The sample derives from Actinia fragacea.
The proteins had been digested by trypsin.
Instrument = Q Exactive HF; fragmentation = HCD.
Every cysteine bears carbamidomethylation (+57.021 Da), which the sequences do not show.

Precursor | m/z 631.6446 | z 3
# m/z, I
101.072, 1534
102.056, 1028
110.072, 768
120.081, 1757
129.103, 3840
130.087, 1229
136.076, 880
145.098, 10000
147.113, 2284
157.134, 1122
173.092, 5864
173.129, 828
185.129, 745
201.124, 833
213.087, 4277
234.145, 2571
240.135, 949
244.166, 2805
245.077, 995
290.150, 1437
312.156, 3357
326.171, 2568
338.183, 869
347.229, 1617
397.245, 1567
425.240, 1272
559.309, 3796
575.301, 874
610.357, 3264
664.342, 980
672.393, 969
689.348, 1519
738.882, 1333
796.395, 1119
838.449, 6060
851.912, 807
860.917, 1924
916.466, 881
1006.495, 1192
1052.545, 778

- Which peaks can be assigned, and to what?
  147.113 y1 +K | 234.145 y2 +S | 347.229 y3 +L | 559.309 y5 +PD | 672.393 y6 +I | 916.466 y8 +ED | 689.348 y12++ | 738.882 y13++ +V | 796.395 y14++ +D | 860.917 y15++ +E | 173.092 b2 +TA | 129.103 y1-H2O | 130.087 y1-NH3 | 851.912 y15-H2O++ | 145.098 a2 | 173.129 int(LS-CO) | 201.124 int(LS) | 213.087 int(PD) | 245.077 int(ED) | 326.171 int(DIP) | 102.056 imm. E | 120.081 imm. F

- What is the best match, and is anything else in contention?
  TAEDVGFEKEDIPDLSK
ID confidence: 0.99
Could also be: none

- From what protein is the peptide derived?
  Phosphatidylinositol-binding clathrin assembly protein LAP-like (LOC116291322, A0A6P8HNZ9, Actinia tenebrosa), residues 251 to 267.

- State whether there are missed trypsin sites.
  1 altogether: after K9.